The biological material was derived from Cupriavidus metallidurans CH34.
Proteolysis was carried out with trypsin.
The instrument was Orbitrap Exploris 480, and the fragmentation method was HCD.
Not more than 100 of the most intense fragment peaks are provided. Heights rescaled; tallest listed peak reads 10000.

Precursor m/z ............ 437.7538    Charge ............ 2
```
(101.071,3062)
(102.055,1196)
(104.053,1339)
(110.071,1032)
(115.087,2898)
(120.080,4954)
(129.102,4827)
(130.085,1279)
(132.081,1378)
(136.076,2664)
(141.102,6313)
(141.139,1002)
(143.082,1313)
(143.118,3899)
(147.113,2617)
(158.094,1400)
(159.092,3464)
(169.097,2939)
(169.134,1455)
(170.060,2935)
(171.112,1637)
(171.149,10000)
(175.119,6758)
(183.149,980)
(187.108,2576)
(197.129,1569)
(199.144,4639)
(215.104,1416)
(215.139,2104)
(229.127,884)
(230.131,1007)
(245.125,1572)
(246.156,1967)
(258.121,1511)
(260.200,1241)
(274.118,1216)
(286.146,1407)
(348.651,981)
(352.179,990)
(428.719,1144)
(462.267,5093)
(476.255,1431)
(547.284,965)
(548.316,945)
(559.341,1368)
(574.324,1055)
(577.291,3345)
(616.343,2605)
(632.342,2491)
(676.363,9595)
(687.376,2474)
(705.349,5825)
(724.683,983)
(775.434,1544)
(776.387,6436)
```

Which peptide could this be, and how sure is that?
VVVDLSSR 99%

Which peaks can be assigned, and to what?
158.094: y1-17; 171.149: a2; 175.119: y1; 199.144: b2; 245.125: y2-17; 462.267: y4; 577.291: y5; 676.363: y6; 775.434: y7